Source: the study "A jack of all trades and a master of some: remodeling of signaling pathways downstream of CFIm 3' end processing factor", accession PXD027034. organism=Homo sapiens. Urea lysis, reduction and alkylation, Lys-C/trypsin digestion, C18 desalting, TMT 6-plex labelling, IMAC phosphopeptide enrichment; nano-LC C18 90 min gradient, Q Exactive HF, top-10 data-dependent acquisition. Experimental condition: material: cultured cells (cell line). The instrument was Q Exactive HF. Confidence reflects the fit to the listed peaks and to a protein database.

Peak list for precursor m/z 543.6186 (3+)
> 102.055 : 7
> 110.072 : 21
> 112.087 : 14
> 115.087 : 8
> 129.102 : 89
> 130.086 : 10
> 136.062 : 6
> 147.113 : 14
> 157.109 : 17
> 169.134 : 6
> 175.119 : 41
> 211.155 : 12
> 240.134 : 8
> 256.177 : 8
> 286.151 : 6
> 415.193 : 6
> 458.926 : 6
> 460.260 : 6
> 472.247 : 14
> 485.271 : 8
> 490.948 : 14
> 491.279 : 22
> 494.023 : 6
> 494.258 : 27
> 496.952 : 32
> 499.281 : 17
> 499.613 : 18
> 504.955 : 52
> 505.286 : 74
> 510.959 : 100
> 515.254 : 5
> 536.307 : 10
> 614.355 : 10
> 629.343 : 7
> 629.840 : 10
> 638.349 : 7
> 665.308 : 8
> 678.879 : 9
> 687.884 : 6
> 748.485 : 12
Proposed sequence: none found
Neutral mass: 1627.834 Da